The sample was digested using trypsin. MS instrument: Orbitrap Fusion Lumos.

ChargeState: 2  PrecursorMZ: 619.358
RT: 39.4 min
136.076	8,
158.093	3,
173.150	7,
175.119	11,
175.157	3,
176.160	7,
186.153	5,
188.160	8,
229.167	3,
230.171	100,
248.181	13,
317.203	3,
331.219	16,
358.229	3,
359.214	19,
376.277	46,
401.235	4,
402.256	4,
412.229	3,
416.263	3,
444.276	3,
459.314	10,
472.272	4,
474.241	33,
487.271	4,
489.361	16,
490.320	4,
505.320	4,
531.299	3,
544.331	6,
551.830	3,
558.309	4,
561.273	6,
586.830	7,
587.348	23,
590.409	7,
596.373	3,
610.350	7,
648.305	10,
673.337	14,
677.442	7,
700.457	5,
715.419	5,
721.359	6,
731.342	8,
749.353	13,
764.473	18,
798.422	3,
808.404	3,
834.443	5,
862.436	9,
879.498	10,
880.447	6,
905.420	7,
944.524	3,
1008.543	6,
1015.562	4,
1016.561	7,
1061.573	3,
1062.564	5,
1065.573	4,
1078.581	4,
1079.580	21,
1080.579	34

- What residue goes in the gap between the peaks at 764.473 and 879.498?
  gap=115.025; residue=aspartate (D); residue mass=115.027

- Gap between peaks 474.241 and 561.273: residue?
  Gap of 87.032 observed, consistent with residue mass 87.032 for serine (S).

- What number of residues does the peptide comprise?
  7 amino acid residues.

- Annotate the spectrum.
  - 230.171: tag ion
- 376.277: y1
- 474.241: b2
- 359.214: b1
- 764.473: y5
- 489.361: y2
- 331.219: a1
- 749.353: b5
- 879.498: y6
- 648.305: b4
- 862.436: b6
- 731.342: b5-18
- 610.350: prec-18^2
- 677.442: y4
- 590.409: y3
- 561.273: b3
- 721.359: a5
- 834.443: a6

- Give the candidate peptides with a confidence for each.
  (+229.16)-EDSSTLK(+229.16)
How sure: 0.99
Next best: none

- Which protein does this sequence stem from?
  Elongator complex protein 1 (Elp1, Q7TT37), residues 311 to 317.

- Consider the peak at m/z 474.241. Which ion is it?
  m/z 474.241 is labelled b2, which refers to the first 2 residues (ED), charge 1+.

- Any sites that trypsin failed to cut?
  Zero missed sites.

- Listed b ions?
  b1, b2, b3, b4, b5 and b6.